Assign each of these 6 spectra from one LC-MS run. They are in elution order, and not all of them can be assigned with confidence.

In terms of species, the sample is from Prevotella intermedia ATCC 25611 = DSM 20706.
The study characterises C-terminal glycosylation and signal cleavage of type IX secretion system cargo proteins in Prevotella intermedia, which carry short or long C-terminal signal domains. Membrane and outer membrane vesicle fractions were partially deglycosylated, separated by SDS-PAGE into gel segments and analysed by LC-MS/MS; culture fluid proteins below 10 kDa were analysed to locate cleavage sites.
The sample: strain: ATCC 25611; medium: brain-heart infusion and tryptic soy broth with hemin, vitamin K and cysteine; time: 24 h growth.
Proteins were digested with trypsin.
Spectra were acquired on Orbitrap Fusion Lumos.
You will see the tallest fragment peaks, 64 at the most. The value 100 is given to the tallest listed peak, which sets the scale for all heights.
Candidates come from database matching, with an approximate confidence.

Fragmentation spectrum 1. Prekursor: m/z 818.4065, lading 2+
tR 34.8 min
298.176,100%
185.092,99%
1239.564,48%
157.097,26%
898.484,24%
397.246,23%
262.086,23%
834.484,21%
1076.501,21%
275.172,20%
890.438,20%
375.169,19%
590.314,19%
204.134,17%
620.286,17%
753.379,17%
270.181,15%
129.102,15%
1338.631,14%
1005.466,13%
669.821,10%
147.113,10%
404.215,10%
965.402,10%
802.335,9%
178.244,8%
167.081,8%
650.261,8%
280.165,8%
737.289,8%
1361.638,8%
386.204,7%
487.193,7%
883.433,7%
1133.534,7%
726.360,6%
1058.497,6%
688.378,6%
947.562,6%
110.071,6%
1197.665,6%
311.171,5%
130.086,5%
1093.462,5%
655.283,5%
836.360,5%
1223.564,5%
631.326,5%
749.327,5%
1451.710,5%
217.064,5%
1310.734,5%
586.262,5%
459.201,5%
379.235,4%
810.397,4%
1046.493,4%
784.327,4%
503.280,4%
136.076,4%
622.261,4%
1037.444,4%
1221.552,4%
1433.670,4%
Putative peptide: (+42.01)-AALVYADHYSVEAGK
P(correct): 80%
Observed mass: 1634.798 Da
Identified fragments:
298.176,100% = b3
185.092,99% = b2
1239.564,48% = y11
157.097,26% = a2
898.484,24% = ?
397.246,23% = b4
262.086,23% = ?
834.484,21% = ?
1076.501,21% = y10
275.172,20% = y3
890.438,20% = y8
375.169,19% = ?
590.314,19% = y6
204.134,17% = y2
620.286,17% = y11++
753.379,17% = y7
270.181,15% = a3
129.102,15% = y1-H2O
1338.631,14% = y12
1005.466,13% = y9
669.821,10% = y12++
147.113,10% = y1
404.215,10% = y4
965.402,10% = ?
802.335,9% = ?
178.244,8% = ?
167.081,8% = b2-H2O
650.261,8% = ?
280.165,8% = b3-H2O
737.289,8% = ?
1361.638,8% = b12
386.204,7% = y4-H2O
487.193,7% = int YADH
883.433,7% = b8
1133.534,7% = b10
726.360,6% = y13++
1058.497,6% = y10-H2O
688.378,6% = ?
947.562,6% = ?
110.071,6% = H immonium
1197.665,6% = ?
311.171,5% = ?
130.086,5% = y1-NH3
1093.462,5% = ?
655.283,5% = ?
836.360,5% = ?
1223.564,5% = ?
631.326,5% = ?
749.327,5% = ?
1451.710,5% = y13
217.064,5% = ?
1310.734,5% = ?
586.262,5% = ?
459.201,5% = ?
379.235,4% = b4-H2O
810.397,4% = ?
1046.493,4% = b9
784.327,4% = ?
503.280,4% = y5
136.076,4% = Y immonium
622.261,4% = ?
1037.444,4% = ?
1221.552,4% = y11-H2O
1433.670,4% = ?

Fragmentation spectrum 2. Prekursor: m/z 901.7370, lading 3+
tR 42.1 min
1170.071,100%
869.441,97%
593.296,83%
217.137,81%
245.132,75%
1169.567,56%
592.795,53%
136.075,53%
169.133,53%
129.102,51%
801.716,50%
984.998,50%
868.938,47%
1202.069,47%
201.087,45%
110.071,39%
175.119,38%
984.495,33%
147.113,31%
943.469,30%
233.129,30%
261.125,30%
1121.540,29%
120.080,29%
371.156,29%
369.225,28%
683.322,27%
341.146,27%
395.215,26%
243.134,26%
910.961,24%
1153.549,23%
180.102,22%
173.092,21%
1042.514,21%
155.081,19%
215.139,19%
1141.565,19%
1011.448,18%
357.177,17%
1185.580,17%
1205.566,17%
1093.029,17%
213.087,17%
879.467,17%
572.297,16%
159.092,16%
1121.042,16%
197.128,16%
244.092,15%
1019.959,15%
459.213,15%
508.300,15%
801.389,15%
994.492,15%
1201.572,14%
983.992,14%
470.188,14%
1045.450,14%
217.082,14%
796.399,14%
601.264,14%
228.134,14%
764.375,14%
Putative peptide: IMLENPDQEGNQEFDE(+14.02)EVLHM(+15.99)R
P(correct): 20%
Alternatives: IMLENPDQEGNQEFDEE(+14.02)VLHM(+15.99)R (confidence 20%)
The site of the modification is ambiguous.
Observed mass: 2702.189 Da
Identified fragments (top candidate):
1170.071,100% = ?
869.441,97% = ?
593.296,83% = ?
217.137,81% = a2
245.132,75% = b2
1169.567,56% = ?
592.795,53% = ?
136.075,53% = ?
169.133,53% = ?
129.102,51% = ?
801.716,50% = ?
984.998,50% = ?
868.938,47% = ?
1202.069,47% = ?
201.087,45% = ?
110.071,39% = H immonium
175.119,38% = y1
984.495,33% = ?
147.113,31% = ?
943.469,30% = y7
233.129,30% = ?
261.125,30% = ?
1121.540,29% = ?
120.080,29% = F immonium
371.156,29% = ?
369.225,28% = ?
683.322,27% = ?
341.146,27% = ?
395.215,26% = y3-CH4SO
243.134,26% = ?
910.961,24% = ?
1153.549,23% = ?
180.102,22% = ?
173.092,21% = ?
1042.514,21% = ?
155.081,19% = ?
215.139,19% = ?
1141.565,19% = y9-CH4SO
1011.448,18% = ?
357.177,17% = ?
1185.580,17% = ?
1205.566,17% = y9
1093.029,17% = ?
213.087,17% = ?
879.467,17% = y7-CH4SO
572.297,16% = y4
159.092,16% = ?
1121.042,16% = ?
197.128,16% = ?
244.092,15% = ?
1019.959,15% = ?
459.213,15% = y3
508.300,15% = y4-CH4SO
801.389,15% = ?
994.492,15% = y8-CH4SO
1201.572,14% = ?
983.992,14% = ?
470.188,14% = ?
1045.450,14% = ?
217.082,14% = ?
796.399,14% = ?
601.264,14% = ?
228.134,14% = ?
764.375,14% = ?

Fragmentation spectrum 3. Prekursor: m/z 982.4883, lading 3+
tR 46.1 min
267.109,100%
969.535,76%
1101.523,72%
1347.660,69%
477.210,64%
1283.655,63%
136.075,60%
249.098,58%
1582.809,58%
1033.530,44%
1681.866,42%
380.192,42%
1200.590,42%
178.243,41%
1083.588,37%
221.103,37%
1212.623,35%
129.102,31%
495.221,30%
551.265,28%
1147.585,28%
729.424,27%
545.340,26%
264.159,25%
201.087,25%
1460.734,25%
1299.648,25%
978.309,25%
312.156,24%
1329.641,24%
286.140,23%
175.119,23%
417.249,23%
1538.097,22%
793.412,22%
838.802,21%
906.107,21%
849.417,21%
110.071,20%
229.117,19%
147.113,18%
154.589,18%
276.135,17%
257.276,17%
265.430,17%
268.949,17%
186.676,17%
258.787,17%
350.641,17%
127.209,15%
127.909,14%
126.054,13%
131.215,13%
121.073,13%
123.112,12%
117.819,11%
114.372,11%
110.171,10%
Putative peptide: EHIDLTGTYAVVGEIAENPE(+14.02)TM(+15.99)KIER
P(correct): 85%
PTMs: methylation on E20 and oxidation on M22
Monoisotopic mass: 2944.4488 Da
Backbone bonds with an ion: 14 of 25
Observed mass: 2944.443 Da
Stretches of unproven order: E1-H2, L5-A10, G13-E14, A16-E17, P19-E20, T21-M22, I24-E25
Identified fragments:
267.109,100% = b2
969.535,76% = y8-CH4SO
1101.523,72% = b10
1347.660,69% = y11
477.210,64% = b4-H2O
1283.655,63% = y23++
136.075,60% = Y immonium
249.098,58% = b2-H2O
1582.809,58% = y14-CH4SO
1033.530,44% = y8
1681.866,42% = ?
380.192,42% = b3
1200.590,42% = b11
178.243,41% = ?
1083.588,37% = ?
221.103,37% = ?
1212.623,35% = y10-CH4SO
129.102,31% = ?
495.221,30% = b4
551.265,28% = b10++
1147.585,28% = y9
729.424,27% = y6-CH4SO
545.340,26% = y4
264.159,25% = ?
201.087,25% = int AE
1460.734,25% = y12
1299.648,25% = b12
978.309,25% = ?
312.156,24% = ?
1329.641,24% = y11-H2O
286.140,23% = int VGE
175.119,23% = y1
417.249,23% = y3
1538.097,22% = ?
793.412,22% = y6
838.802,21% = ?
906.107,21% = ?
849.417,21% = b8-H2O
110.071,20% = H immonium
229.117,19% = int ID
147.113,18% = ?
154.589,18% = ?
276.135,17% = ?
257.276,17% = ?
265.430,17% = ?
268.949,17% = ?
186.676,17% = ?
258.787,17% = ?
350.641,17% = ?
127.209,15% = ?
127.909,14% = ?
126.054,13% = ?
131.215,13% = ?
121.073,13% = ?
123.112,12% = ?
117.819,11% = ?
114.372,11% = ?
110.171,10% = ?

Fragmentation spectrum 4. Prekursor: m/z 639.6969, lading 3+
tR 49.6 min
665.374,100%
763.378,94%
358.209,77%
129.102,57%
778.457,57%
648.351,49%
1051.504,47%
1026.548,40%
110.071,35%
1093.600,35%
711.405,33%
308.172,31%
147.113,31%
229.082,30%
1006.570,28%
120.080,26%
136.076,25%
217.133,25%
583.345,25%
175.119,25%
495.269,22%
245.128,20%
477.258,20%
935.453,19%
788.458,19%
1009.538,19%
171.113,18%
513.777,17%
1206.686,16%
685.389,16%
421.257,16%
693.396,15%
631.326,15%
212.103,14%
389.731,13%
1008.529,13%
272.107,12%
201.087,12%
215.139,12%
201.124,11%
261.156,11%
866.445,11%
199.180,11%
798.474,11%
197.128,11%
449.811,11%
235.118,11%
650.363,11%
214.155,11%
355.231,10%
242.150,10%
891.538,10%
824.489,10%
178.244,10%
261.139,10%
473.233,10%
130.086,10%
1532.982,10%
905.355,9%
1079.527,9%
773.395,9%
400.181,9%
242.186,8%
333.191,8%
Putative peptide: (+42.01)-ADIKIQISDLLGIHPNK
P(correct): 85%
PTMs: acetylation on the N-terminus
Monoisotopic mass: 1916.0731 Da
Backbone bonds with an ion: 13 of 16
Observed mass: 1916.069 Da
Stretches of unproven order: A1-D2, K4-I5, G12-I13
Identified fragments:
665.374,100% = y6
763.378,94% = ?
358.209,77% = y3
129.102,57% = y1-H2O
778.457,57% = y7
648.351,49% = y6-NH3
1051.504,47% = ?
1026.548,40% = b9
110.071,35% = H immonium
1093.600,35% = y10
711.405,33% = b6
308.172,31% = int GIH
147.113,31% = y1
229.082,30% = b2
1006.570,28% = y9
120.080,26% = ?
136.076,25% = ?
217.133,25% = ?
583.345,25% = b5
175.119,25% = ?
495.269,22% = y4
245.128,20% = ?
477.258,20% = y4-H2O
935.453,19% = ?
788.458,19% = y14++
1009.538,19% = ?
171.113,18% = int LG
513.777,17% = b9++
1206.686,16% = y11
685.389,16% = ?
421.257,16% = int LGIH
693.396,15% = b6-H2O
631.326,15% = ?
212.103,14% = int PN
389.731,13% = y7++
1008.529,13% = b9-H2O
272.107,12% = ?
201.087,12% = a2
215.139,12% = ?
201.124,11% = int IS
261.156,11% = y2
866.445,11% = ?
199.180,11% = ?
798.474,11% = ?
197.128,11% = ?
449.811,11% = ?
235.118,11% = int HP
650.363,11% = ?
214.155,11% = int IQ-CO
355.231,10% = ?
242.150,10% = int IQ
891.538,10% = y8
824.489,10% = b7
178.244,10% = ?
261.139,10% = ?
473.233,10% = ?
130.086,10% = y1-NH3
1532.982,10% = ?
905.355,9% = ?
1079.527,9% = ?
773.395,9% = ?
400.181,9% = ?
242.186,8% = int IK
333.191,8% = y6++

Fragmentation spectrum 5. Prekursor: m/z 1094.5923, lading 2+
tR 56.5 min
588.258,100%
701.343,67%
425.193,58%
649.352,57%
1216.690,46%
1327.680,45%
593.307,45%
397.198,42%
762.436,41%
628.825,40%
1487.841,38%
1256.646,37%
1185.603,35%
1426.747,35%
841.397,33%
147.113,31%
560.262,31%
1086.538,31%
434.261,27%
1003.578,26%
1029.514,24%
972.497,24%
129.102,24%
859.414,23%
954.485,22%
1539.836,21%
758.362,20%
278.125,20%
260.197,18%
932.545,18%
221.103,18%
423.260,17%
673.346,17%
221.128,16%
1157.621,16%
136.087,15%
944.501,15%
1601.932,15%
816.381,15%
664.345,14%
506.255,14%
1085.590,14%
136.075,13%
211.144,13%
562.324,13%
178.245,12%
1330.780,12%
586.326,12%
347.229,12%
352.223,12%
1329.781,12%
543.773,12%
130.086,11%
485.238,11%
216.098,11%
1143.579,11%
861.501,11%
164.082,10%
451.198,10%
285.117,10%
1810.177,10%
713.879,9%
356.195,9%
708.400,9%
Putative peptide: (+26.02)-HGGFYLGTIGGVAAVLSQSSIK
P(correct): 50%
Observed mass: 2187.170 Da
Identified fragments:
588.258,100% = b5
701.343,67% = b6
425.193,58% = b4
649.352,57% = y6
1216.690,46% = y13
1327.680,45% = b14
593.307,45% = b12++
397.198,42% = a4
762.436,41% = y7
628.825,40% = b13++
1487.841,38% = y16
1256.646,37% = b13
1185.603,35% = b12
1426.747,35% = b15
841.397,33% = b8-H2O
147.113,31% = y1
560.262,31% = a5
1086.538,31% = b11
434.261,27% = y4
1003.578,26% = y10
1029.514,24% = b10
972.497,24% = b9
129.102,24% = y1-H2O
859.414,23% = b8
954.485,22% = b9-H2O
1539.836,21% = b16
758.362,20% = b7
278.125,20% = b3
260.197,18% = y2
932.545,18% = y9
221.103,18% = b2
423.260,17% = ?
673.346,17% = a6
221.128,16% = ?
1157.621,16% = ?
136.087,15% = a1
944.501,15% = a9
1601.932,15% = ?
816.381,15% = ?
664.345,14% = b14++
506.255,14% = ?
1085.590,14% = parent-H2O++
136.075,13% = Y immonium
211.144,13% = ?
562.324,13% = y5
178.245,12% = ?
1330.780,12% = y14 13C
586.326,12% = ?
347.229,12% = y3
352.223,12% = ?
1329.781,12% = y14
543.773,12% = b11++
130.086,11% = y1-NH3
485.238,11% = ?
216.098,11% = int SQ
1143.579,11% = ?
861.501,11% = y8
164.082,10% = b1
451.198,10% = ?
285.117,10% = ?
1810.177,10% = ?
713.879,9% = b15++
356.195,9% = ?
708.400,9% = ?

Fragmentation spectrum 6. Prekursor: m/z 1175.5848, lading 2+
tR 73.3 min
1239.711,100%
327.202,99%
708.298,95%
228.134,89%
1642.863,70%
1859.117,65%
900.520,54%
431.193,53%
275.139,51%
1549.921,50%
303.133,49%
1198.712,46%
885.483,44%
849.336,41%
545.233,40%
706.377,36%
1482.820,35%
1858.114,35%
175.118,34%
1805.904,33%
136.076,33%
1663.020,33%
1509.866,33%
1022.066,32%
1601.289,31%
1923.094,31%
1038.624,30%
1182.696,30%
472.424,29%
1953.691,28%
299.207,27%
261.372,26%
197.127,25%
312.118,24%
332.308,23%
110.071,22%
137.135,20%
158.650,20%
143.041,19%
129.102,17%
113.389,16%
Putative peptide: (+26.02)-EFQNYC(+57.02)GSVGALLSYFLISR
P(correct): 40%
Observed mass: 2349.155 Da
Identified fragments:
1239.711,100% = y11
327.202,99% = ?
708.298,95% = b5
228.134,89% = int VGA
1642.863,70% = y15
1859.117,65% = ?
900.520,54% = ?
431.193,53% = b3
275.139,51% = a2
1549.921,50% = ?
303.133,49% = b2
1198.712,46% = ?
885.483,44% = y7
849.336,41% = ?
545.233,40% = b4
706.377,36% = ?
1482.820,35% = y14
1858.114,35% = ?
175.118,34% = y1
1805.904,33% = y16
136.076,33% = Y immonium
1663.020,33% = ?
1509.866,33% = ?
1022.066,32% = ?
1601.289,31% = ?
1923.094,31% = ?
1038.624,30% = ?
1182.696,30% = y10
472.424,29% = ?
1953.691,28% = ?
299.207,27% = ?
261.372,26% = ?
197.127,25% = ?
312.118,24% = ?
332.308,23% = ?
110.071,22% = ?
137.135,20% = ?
158.650,20% = ?
143.041,19% = ?
129.102,17% = ?
113.389,16% = ?